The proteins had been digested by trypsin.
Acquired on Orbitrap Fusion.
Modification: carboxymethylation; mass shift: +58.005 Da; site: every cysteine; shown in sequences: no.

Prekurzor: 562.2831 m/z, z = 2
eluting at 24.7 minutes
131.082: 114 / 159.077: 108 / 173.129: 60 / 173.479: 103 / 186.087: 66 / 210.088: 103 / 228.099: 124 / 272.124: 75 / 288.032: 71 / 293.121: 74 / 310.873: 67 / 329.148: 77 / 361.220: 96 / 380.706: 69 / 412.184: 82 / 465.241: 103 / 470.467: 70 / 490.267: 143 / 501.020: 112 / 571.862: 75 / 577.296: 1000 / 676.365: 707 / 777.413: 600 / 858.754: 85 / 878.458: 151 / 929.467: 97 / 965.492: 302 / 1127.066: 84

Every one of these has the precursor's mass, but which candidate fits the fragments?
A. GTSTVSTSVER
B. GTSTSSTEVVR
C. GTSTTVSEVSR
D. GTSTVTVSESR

(C)
Totals of matched b and y ions: 5 for A, 4 for B, 8 for C and 5 for D.

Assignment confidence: very high, 99%
Identified fragments: 361.22 -> y3, 490.27 -> y4, 577.30 -> y5, 676.37 -> y6, 777.41 -> y7, 878.46 -> y8, 965.49 -> y9, 159.08 -> b2, 228.10 -> b3-H2O, 329.15 -> b4-H2O, 131.08 -> a2